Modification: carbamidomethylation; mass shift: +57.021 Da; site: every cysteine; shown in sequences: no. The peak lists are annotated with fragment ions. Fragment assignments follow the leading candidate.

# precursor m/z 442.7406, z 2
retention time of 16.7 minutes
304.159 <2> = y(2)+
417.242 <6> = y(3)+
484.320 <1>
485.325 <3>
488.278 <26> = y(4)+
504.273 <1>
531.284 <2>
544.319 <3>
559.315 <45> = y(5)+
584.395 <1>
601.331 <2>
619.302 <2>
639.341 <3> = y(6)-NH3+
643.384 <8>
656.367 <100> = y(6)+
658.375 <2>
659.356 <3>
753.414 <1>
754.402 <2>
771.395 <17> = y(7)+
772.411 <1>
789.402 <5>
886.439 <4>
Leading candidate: LDPAAIER - 0.99
Formula: C38H65N11O13
Precursor mass error: -10.9 ppm
Source protein: mitochondrial processing peptidase (PDIGIT_LOCUS12868, A0A9W4UPE9)
Location: 154-161
Organism: Periconia digitata
Stretches of unproven order: E7-R8

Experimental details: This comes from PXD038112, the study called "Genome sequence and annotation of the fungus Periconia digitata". The sample analysed here came from Periconia digitata. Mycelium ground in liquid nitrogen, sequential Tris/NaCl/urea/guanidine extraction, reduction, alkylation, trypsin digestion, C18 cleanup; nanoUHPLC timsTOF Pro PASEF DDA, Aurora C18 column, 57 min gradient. Conditions of this sample: strain: Y3 (CNCM I-4278); material: mycelium. Digestion of the proteins employed trypsin. Recorded on timsTOF Pro.